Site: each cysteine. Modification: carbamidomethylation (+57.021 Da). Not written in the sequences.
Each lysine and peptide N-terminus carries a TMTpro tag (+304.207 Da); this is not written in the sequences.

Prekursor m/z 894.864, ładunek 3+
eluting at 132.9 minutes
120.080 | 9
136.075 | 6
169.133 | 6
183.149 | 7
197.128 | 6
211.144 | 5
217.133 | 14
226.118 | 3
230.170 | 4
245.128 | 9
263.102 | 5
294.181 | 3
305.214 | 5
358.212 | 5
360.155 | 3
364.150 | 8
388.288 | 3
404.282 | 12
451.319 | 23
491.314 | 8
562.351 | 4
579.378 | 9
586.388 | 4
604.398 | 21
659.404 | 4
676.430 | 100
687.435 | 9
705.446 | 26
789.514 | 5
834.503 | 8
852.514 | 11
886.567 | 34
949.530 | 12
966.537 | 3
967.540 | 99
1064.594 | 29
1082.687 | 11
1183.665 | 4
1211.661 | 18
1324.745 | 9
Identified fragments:
y1 +K	451.319
y2 +Q	579.378
y3 +P	676.430
y4 +L	789.514
y5 +P	886.567
y7 +PV	1082.687
b1 +V	404.282
b2 +S	491.314
b3 +I	604.398
b4 +T	705.446
b5 +F	852.514
b6 +D	967.540
b7 +P	1064.594
b8 +F	1211.661
b9 +L	1324.745
y2-NH3	562.351
y3-NH3	659.404
b3-H2O	586.388
b4-H2O	687.435
b5-H2O	834.503
b6-H2O	949.530
a8	1183.665
internal PV-CO	169.133
internal LP-CO	183.149
internal PV	197.128
internal LP	211.144
internal PF-CO	217.133
internal PQ	226.118
internal PF	245.128
internal FD	263.102
internal PVP	294.181
internal PFL	358.212
internal FDP	360.155
internal TFD	364.150
immonium F	120.080
immonium Y	136.075
whole tag	305.214
Peptide candidates:
  VSITFDPFLYLPVPLPQK: confident, 99%
Monoisotopic mass: 2681.5693 Da | Explained intensity: 98% | Cleavages seen: 15 of 17 | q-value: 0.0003 | Species: Mus musculus | Neutral mass: 2681.570 Da

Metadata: Source species: Mus musculus. The proteins were cleaved with trypsin. Analysis was carried out on Orbitrap Fusion Lumos.